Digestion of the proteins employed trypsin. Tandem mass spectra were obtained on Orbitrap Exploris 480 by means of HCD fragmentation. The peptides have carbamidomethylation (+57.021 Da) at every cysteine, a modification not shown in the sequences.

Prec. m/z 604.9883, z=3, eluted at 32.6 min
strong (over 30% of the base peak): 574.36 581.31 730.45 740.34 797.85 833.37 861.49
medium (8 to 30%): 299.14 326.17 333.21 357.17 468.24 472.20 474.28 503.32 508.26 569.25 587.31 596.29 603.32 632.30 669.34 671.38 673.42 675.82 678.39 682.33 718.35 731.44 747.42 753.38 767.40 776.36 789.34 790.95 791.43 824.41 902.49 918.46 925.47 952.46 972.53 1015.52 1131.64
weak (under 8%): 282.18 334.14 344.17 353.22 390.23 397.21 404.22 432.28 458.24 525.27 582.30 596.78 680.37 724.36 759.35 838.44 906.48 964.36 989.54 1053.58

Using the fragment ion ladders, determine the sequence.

With a charge of 3+, the precursor at m/z 604.9883 amounts to 1811.943 Da as a neutral molecule.

y-ion ladder, read starting at the C-terminus, from H2O plus a proton (19.018):
y? 333.21: +314.19 = a gap consistent with K + W
y? 432.28: +99.07 = V
y? 503.32: +71.04 = A
y? 574.36: +71.04 = A
y? 673.42: +99.06 = V
y? 730.45: +57.03 = G
y? 861.49: +131.04 = M
y? 989.54: +128.05 = Q
Step from the final y ion to the whole peptide (MH+): 823.41 = a gap of unknown composition

b ladder from the N-terminus, baseline proton = 1.007:
b? 357.17: +356.16 = a gap of unknown composition
b? 472.20: +115.03 = D
b? 569.25: +97.05 = P
b? 682.33: +113.08 = L/I
b? 753.38: +71.05 = A
b? 824.41: +71.03 = A
b? 952.46: +128.05 = Q

Partial sequence: [356.16]DPLAAQMGVAAV[314.19]. L = Leu or Ile.

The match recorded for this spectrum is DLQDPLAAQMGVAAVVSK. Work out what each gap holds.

- DLQ: calculated 356.170, observed 356.16
- VSK: calculated 314.195, observed 314.19
Peptide mass: 1811.945 Da (calculated).

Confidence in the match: 99%
Annotated peaks: int PLA at 282.18, int DPL at 326.17, y3 at 333.21, int PLAA at 353.22, b3 at 357.17, int DPLA at 397.21, y4 at 432.28, b4 at 472.20, y5 at 503.32, b5 at 569.25, y6 at 574.36, y14 2+ at 671.38, y7 at 673.42, b6 at 682.33, y8 at 730.45, b7 at 753.38, b8 at 824.41, y9 at 861.49, b9 at 952.46, y10-NH3 at 972.53, y10 at 989.54, y12 at 1131.64